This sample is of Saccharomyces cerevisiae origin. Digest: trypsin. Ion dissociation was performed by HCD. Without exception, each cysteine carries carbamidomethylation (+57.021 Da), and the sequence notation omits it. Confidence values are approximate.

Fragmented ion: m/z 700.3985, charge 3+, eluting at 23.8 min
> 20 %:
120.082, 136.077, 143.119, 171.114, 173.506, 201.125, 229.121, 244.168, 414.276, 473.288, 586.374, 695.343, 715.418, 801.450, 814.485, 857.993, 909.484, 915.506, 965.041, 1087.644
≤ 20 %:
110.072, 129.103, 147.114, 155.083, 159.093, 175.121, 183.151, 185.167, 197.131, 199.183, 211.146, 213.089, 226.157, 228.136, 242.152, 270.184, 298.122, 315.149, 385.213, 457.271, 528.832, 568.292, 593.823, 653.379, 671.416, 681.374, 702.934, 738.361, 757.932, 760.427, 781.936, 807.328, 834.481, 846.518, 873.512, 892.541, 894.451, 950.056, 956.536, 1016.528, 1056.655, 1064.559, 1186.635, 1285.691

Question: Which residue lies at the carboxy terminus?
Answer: R, arginine.

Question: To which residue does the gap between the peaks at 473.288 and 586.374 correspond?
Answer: The spacing comes out at 113.086. That corresponds to leucine or isoleucine (L/I), residue mass 113.084.

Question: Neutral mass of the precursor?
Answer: Result 2098.174 Da; calc: (m/z − 1.00728) × 3.

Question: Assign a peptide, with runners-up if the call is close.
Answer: AVVDLSNRPYAVVELGLQR
Match confidence: confident, 99%

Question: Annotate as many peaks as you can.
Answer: 175.121 = y1, 473.288 = y4, 586.374 = y5, 715.418 = y6, 814.485 = y7, 757.932 = y13++, 801.450 = y14++, 857.993 = y15++, 915.506 = y16++, 965.041 = y17++, 171.114 = b2, 270.184 = b3, 385.213 = b4, 1186.635 = b11, 593.823 = b11++, 956.536 = y17-NH3++, 143.119 = a2, 201.125 = int. LS, 229.121 = int. DL, 242.152 = int. LQ, 136.077 = immonium Y

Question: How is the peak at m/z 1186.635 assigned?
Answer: The ion observed at m/z 1186.635 is b11. It represents the first 11 residues (AVVDLSNRPYA), charge 1+.